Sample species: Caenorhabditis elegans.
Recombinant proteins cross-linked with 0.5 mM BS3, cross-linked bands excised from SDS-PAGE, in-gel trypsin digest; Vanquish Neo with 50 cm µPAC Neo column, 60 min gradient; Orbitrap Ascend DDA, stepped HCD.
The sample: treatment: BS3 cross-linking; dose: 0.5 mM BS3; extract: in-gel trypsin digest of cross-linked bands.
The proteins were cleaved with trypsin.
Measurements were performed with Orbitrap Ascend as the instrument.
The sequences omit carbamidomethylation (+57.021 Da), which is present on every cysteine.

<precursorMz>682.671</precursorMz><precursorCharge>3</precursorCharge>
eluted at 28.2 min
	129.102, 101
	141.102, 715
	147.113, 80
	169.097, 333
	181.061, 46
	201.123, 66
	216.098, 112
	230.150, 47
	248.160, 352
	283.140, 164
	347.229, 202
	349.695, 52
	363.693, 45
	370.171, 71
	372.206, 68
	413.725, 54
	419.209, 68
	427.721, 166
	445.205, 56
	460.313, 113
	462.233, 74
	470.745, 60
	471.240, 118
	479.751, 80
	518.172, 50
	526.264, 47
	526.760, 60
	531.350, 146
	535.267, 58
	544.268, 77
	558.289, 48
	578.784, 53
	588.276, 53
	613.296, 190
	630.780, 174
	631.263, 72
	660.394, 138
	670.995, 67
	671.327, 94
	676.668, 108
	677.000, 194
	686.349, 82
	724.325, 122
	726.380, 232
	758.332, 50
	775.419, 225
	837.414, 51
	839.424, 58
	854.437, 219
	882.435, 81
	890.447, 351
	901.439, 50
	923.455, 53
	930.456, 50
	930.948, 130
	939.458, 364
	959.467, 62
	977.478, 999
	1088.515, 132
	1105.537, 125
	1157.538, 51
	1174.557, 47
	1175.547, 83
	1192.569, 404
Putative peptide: (+26)-AANSKDIQSQSDDEALVTK
Match confidence: low, 50%
Measured neutral mass: 2044.991 Da
Annotated peaks:
147.113,y1
248.160,y2
347.229,y3
460.313,y4
531.350,y5
660.394,y6
775.419,y7
890.447,y8
977.478,y9
1105.537,y10
1192.569,y11
882.435,y16^2
939.458,y17^2
169.097,b2
283.140,b3
370.171,b4
613.296,b6
726.380,b7
363.693,b7^2
854.437,b8
427.721,b8^2
471.240,b9^2
535.267,b10^2
578.784,b11^2
758.332,b14^2
129.102,y1-H2O
230.150,y2-H2O
959.467,y9-H2O
1088.515,y10-NH3
544.268,y10-H2O^2
1174.557,y11-H2O
1175.547,y11-NH3
588.276,y11-NH3^2
930.456,y17-H2O^2
930.948,y17-NH3^2
837.414,b8-NH3
419.209,b8-NH3^2
923.455,b9-H2O
462.233,b9-H2O^2
526.264,b10-H2O^2
141.102,a2
676.668,prec-H2O^3
677.000,prec-NH3^3
201.123,int(VT)
216.098,int(QS)
445.205,int(NSKD)